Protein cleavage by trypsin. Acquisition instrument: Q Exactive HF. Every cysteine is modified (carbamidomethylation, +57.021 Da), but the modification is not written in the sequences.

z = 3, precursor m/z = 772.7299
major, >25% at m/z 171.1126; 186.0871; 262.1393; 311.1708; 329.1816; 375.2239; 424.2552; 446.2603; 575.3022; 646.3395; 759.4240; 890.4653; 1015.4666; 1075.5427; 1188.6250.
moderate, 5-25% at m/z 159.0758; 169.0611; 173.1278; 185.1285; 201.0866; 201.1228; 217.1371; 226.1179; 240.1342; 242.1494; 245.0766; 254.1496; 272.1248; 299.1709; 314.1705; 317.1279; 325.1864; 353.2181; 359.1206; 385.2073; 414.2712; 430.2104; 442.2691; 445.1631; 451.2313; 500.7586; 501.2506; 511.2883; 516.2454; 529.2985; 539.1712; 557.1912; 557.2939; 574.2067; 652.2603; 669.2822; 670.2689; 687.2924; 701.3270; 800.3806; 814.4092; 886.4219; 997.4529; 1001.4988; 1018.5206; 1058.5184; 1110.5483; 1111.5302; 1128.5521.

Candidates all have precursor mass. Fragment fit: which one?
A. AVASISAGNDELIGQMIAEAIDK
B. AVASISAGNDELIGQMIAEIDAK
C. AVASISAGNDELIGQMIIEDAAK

A, that is, AVASISAGNDELIGQMIAEAIDK.

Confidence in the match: 99%
Assignments:
159.0758 → int(AS)
171.1126 → b2
173.1278 → int(SI-CO)
185.1285 → int(IA)
186.0871 → int(GQ)
201.0866 → int(AE)
201.1228 → int(SI)
242.1494 → b3
245.0766 → int(DE)
262.1393 → y2
272.1248 → int(AEA)
299.1709 → int(IGQ)
311.1708 → b4-H2O
314.1705 → int(IAE)
317.1279 → int(GQM)
329.1816 → b4
359.1206 → int(NDE)
375.2239 → y3
385.2073 → int(IAEA)
414.2712 → a5
424.2552 → b5-H2O
430.2104 → int(IGQM)
442.2691 → b5
446.2603 → y4
500.7586 → y9-H2O++
501.2506 → y9-NH3++
511.2883 → b6-H2O
529.2985 → b6
557.2939 → y5-H2O
575.3022 → y5
646.3395 → y6
759.4240 → y7
886.4219 → b10
890.4653 → y8
997.4529 → b11-H2O
1001.4988 → y9-NH3
1015.4666 → b11
1018.5206 → y9
1058.5184 → y10-NH3
1075.5427 → y10
1110.5483 → b12-H2O
1111.5302 → b12-NH3
1128.5521 → b12
1188.6250 → y11